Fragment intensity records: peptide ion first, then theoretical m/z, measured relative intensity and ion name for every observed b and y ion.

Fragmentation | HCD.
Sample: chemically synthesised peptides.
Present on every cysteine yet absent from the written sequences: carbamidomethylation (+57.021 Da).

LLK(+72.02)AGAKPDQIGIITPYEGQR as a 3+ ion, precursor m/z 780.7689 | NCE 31
175.119[0.505] "y1"
227.175[0.113] "b2"
303.178[0.019] "y2"
360.199[0.084] "y3"
375.182[0.218] "y6++"
425.706[0.133] "y7++"
427.292[0.461] "b3"
489.242[0.050] "y4"
498.329[0.080] "b4"
547.814[0.031] "b10++"
604.356[0.127] "b11++"
626.387[0.073] "b6"
632.867[0.078] "b12++"
652.305[0.238] "y5"
689.409[0.091] "b13++"
745.386[0.014] "y13++"
749.358[1.000] "y6"
850.405[0.447] "y7"
857.960[0.144] "y15++"
921.989[0.094] "y17++"
957.508[0.057] "y18++"
963.489[0.425] "y8"
966.562[0.088] "b9"
1057.566[0.106] "y19++"
1083.594[0.074] "b20++"
1094.620[0.234] "b10"
1133.595[0.326] "y10"
1246.679[0.056] "y11"
1264.726[0.101] "b12"
1374.738[0.026] "y12"
1377.810[0.037] "b13"
1586.817[0.032] "y14"

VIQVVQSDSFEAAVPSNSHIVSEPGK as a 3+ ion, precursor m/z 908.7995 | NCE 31
147.113[0.057] "y1"
204.134[0.035] "y2"
213.160[0.366] "b2"
301.187[0.409] "y3"
341.218[1.000] "b3"
433.740[0.005] "y8++"
440.287[0.480] "b4"
517.262[0.082] "y5"
534.278[0.016] "y10++"
539.355[0.101] "b5"
577.794[0.023] "y11++"
616.330[0.138] "y6"
626.320[0.395] "y12++"
667.414[0.051] "b6"
675.854[0.021] "y13++"
729.414[0.039] "y7"
746.891[0.012] "y15++"
754.446[0.010] "b7"
811.413[0.047] "y16++"
866.473[0.047] "y8"
869.473[0.010] "b8"
928.463[0.008] "y18++"
956.505[0.038] "b9"
985.976[0.019] "y19++"
1029.492[0.018] "y20++"
1093.522[0.044] "y21++"
1143.056[0.011] "y22++"
1154.580[0.035] "y11"
1192.590[0.042] "y23++"
1232.616[0.011] "b11"
1251.633[0.933] "y12"
1256.619[0.008] "y24++"
1289.643[0.073] "b25++"
1303.653[0.007] "b12"
1350.701[0.132] "y13"
1421.738[0.109] "y14"
1492.775[0.047] "y15"
1621.818[0.041] "y16"
1855.918[0.003] "y18"
1995.977[0.005] "b19"

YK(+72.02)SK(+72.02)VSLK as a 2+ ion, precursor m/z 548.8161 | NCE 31
147.113[0.182] "y1"
260.197[0.055] "y2"
323.710[0.001] "y5++"
347.229[0.206] "y3"
364.187[0.234] "b2"
367.226[0.001] "y6++"
375.705[0.001] "b5++"
419.221[0.039] "b6++"
446.297[0.117] "y4"
451.219[0.051] "b3"
467.284[0.115] "y7++"
475.763[0.002] "b7++"
646.413[0.079] "y5"
651.335[0.027] "b4"
733.445[1.000] "y6"
750.403[0.015] "b5"
837.435[0.010] "b6"
933.562[0.216] "y7"

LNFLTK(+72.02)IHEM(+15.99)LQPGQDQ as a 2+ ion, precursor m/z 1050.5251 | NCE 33
147.076[0.069] "y1"
228.134[0.229] "b2"
262.103[0.135] "y2"
375.203[0.111] "b3"
390.162[0.068] "y3"
447.183[0.054] "y4"
544.236[1.000] "y5"
658.339[0.035] "b10++"
789.451[0.056] "b6"
902.535[0.031] "b7"
1039.594[0.097] "b8"
1168.636[0.169] "b9"
1315.672[0.132] "b10"
1428.755[0.120] "b11"
1511.716[0.022] "y12"
1556.814[0.211] "b12"

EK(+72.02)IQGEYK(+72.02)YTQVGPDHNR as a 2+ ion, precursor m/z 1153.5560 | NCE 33
175.119[0.293] "y1"
289.162[0.151] "y2"
330.166[0.780] "b2"
426.221[0.912] "y3"
443.250[0.274] "b3"
638.300[0.230] "y5"
695.322[1.000] "y6"
794.390[0.320] "y7"
922.449[0.214] "y8"
1023.497[0.446] "y9"
1186.560[0.508] "y10"
1386.676[0.402] "y11"
1549.739[0.311] "y12"
1735.803[0.252] "y14"

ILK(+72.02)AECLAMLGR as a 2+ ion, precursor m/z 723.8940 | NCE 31
175.119[1.000] "y1"
227.175[0.438] "b2"
232.140[0.651] "y2"
330.697[0.012] "y6++"
345.224[0.549] "y3"
410.712[0.007] "y7++"
427.292[0.794] "b3"
450.747[0.023] "b7++"
476.265[0.463] "y4"
498.329[0.086] "b4"
547.302[0.541] "y5"
627.371[0.016] "b5"
660.386[0.248] "y6"
900.486[0.054] "b7"
971.523[0.019] "b8"
1333.697[0.017] "y11"

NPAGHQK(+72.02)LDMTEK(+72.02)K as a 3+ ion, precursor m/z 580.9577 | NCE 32
147.113[0.642] "y1"
212.103[0.778] "b2"
239.114[0.395] "b5++"
283.140[0.494] "b3"
289.163[0.089] "y4++"
303.143[0.012] "b6++"
347.229[0.776] "y2"
354.683[0.052] "y5++"
403.201[0.208] "b7++"
459.743[0.115] "b8++"
476.271[0.312] "y3"
477.220[0.106] "b5"
568.797[0.036] "y8++"
577.319[0.664] "y4"
605.279[0.154] "b6"
632.826[0.121] "y9++"
633.301[0.062] "b11++"
701.356[0.223] "y10++"
708.360[0.836] "y5"
765.385[0.246] "y12++"
805.395[0.164] "b7"
813.911[0.457] "y13++"
823.387[1.000] "y6"
918.479[0.136] "b8"
936.471[0.316] "y7"
1033.506[0.020] "b9"
1136.587[0.043] "y8"
1264.645[0.009] "y9"

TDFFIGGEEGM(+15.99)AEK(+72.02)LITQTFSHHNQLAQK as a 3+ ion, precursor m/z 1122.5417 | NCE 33
147.113[0.076] "y1"
217.082[0.297] "b2"
275.171[0.041] "y2"
346.208[0.114] "y3"
364.150[1.000] "b3"
459.293[0.062] "y4"
511.219[0.184] "b4"
587.351[0.038] "y5"
701.394[0.127] "y6"
826.929[0.041] "y14++"
838.453[0.199] "y7"
1062.544[0.117] "y9"
1209.612[0.076] "y10"
1310.660[0.119] "y11"
1438.719[0.085] "y12"
1539.766[0.220] "y13"
1652.850[0.091] "y14"
1765.934[0.053] "y15"

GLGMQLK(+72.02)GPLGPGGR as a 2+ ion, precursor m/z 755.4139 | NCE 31
171.113[0.171] "b2"
175.119[0.408] "y1"
228.134[0.434] "b3"
232.140[0.031] "y2"
289.162[0.023] "y3"
327.190[0.081] "y7++"
386.215[0.345] "y4"
443.236[0.385] "y5"
455.759[0.020] "y9++"
487.233[0.126] "b5"
512.301[0.091] "y10++"
556.320[0.045] "y6"
600.317[0.112] "b6"
611.337[0.017] "b12++"
653.373[0.399] "y7"
668.358[0.007] "b14++"
710.394[1.000] "y8"
726.903[0.012] "y14++"
800.433[0.039] "b7"
857.455[0.011] "b8"
910.510[0.547] "y9"
1023.595[0.322] "y10"
1067.592[0.020] "b10"
1151.653[0.241] "y11"
1221.666[0.011] "b12"
1339.715[0.023] "y13"

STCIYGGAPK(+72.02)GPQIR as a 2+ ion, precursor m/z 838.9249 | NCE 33
175.119[0.123] "y1"
189.087[0.051] "b2"
288.203[0.029] "y2"
434.256[0.058] "y7++"
513.314[0.081] "y4"
570.336[0.194] "y5"
770.452[0.048] "y6"
867.505[0.994] "y7"
938.542[0.141] "y8"
995.563[0.293] "y9"
1052.585[0.960] "y10"
1107.514[0.014] "b10"
1215.648[1.000] "y11"
1328.732[0.138] "y12"

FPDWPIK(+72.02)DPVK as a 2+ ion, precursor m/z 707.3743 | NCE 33
147.113[0.207] "y1"
245.128[0.093] "b2"
246.181[0.037] "y2"
343.234[0.335] "y3"
360.155[0.377] "b3"
434.761[0.042] "y7++"
458.261[0.109] "y4"
527.800[0.041] "y8++"
546.235[0.071] "b4"
633.840[0.061] "y10++"
658.377[0.147] "y5"
756.372[0.026] "b6"
771.461[0.077] "y6"
868.514[1.000] "y7"
1054.593[0.187] "y8"
1071.515[0.066] "b8"
1169.620[0.206] "y9"
1266.673[0.055] "y10"

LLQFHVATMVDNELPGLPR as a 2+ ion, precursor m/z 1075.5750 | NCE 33
175.119[1.000] "y1"
227.175[0.333] "b2"
272.172[0.413] "y2"
355.234[0.554] "b3"
539.330[0.427] "y5"
639.361[0.524] "b5"
652.414[0.464] "y6"
738.430[0.230] "b6"
809.467[0.286] "b7"
895.500[0.497] "y8"
1240.635[0.313] "y11"
1341.683[0.326] "y12"
1412.720[0.988] "y13"
1511.789[0.398] "y14"
1648.848[0.224] "y15"